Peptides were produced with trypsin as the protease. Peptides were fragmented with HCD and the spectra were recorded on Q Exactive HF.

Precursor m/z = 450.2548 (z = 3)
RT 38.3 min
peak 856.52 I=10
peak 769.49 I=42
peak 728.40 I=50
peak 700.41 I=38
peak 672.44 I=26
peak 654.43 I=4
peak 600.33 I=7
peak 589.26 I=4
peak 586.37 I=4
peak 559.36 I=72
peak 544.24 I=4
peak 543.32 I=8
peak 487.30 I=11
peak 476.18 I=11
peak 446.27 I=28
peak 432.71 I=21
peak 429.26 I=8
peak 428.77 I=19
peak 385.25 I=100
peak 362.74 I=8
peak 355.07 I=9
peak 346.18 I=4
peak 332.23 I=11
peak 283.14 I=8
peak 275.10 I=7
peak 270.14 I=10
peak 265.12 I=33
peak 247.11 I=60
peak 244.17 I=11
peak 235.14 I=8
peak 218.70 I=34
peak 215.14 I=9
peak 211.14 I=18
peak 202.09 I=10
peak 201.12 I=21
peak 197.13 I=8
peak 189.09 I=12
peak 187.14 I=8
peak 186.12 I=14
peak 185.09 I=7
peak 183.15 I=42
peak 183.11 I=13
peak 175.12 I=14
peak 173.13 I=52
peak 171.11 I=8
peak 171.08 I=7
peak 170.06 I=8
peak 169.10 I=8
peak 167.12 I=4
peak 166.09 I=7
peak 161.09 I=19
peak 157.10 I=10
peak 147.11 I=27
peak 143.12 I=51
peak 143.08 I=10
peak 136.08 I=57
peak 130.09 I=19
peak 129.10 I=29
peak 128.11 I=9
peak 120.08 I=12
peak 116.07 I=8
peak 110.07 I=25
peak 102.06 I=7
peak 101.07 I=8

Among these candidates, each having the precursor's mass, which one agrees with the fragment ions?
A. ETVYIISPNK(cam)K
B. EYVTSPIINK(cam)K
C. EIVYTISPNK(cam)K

Best fit: B

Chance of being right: 90%
What each peak is:
- 102.06: a1
- 129.10: y1-18
- 130.09: y1-17
- 136.08: imm(Y)
- 147.11: y1
- 265.12: a2
- 275.10: b2-18
- 332.23: y2
- 385.25: y6^2
- 428.77: y7^2
- 446.27: y3
- 559.36: y4
- 672.44: y5
- 769.49: y6
- 856.52: y7